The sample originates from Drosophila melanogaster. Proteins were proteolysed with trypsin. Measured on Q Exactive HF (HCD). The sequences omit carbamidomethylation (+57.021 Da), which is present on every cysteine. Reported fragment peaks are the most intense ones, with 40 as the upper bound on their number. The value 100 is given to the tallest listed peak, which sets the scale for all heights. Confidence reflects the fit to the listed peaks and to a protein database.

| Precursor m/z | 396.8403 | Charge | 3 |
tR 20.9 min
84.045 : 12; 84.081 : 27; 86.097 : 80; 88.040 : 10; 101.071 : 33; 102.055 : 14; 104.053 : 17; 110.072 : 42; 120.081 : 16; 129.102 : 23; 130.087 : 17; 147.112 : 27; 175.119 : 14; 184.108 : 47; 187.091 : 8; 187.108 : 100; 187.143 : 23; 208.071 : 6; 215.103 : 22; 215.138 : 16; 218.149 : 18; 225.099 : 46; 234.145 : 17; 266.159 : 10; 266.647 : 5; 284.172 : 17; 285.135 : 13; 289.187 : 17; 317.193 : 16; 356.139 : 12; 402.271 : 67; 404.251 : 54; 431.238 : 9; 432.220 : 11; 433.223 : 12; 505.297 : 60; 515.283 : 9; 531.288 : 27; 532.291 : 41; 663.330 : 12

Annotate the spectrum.
  147.112 y1+ +K
  284.172 y2+ +H
  431.238 y3+ +F
  532.291 y4+ +T
  266.647 y4++
  225.099 b2+ +SH
  356.139 b3+ +M
  129.102 y1-H2O+
  130.087 y1-NH3+
  266.159 y2-H2O+
  84.045 immonium E-H2O
  84.081 immonium K-NH3
  88.040 immonium D
  102.055 immonium E
  104.053 immonium M
  110.072 immonium H
  120.081 immonium F

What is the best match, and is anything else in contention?
SHMGEDTFHK (0.99)

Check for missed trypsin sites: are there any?
No site was missed.

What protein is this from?
CAAX prenyl protease (ste24a, Q7K172), residues 47 to 56.

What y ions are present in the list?
y1, y2, y3 and y4.